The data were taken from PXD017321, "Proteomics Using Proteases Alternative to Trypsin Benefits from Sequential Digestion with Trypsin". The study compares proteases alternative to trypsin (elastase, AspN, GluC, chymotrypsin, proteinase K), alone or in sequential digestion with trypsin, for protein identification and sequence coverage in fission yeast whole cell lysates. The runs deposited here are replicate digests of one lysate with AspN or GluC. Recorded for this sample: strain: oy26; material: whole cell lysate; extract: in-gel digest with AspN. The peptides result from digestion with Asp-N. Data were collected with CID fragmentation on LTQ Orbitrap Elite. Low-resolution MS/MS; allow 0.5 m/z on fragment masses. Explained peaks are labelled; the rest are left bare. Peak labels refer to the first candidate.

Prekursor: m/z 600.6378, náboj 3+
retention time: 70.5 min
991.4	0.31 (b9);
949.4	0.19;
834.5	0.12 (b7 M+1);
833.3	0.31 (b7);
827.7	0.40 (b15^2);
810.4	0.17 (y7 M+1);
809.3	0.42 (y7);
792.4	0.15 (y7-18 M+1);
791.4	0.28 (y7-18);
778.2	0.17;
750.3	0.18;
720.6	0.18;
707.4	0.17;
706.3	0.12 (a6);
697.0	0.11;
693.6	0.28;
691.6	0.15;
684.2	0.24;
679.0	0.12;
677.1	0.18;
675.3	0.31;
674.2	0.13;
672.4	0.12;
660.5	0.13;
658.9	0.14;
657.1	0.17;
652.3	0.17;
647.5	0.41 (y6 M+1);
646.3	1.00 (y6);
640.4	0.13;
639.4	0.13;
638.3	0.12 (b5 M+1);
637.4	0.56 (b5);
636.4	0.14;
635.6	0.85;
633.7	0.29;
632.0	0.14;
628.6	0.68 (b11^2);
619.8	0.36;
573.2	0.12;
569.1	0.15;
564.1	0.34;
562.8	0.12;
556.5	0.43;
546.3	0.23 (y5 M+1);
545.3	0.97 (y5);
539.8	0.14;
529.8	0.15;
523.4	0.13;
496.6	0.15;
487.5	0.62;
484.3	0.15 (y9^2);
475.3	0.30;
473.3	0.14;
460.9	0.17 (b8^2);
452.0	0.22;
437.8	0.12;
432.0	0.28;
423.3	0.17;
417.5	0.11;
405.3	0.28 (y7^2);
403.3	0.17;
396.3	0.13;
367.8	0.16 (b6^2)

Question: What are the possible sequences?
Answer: DVKYMPVSAYTGQNVK, probability 0.99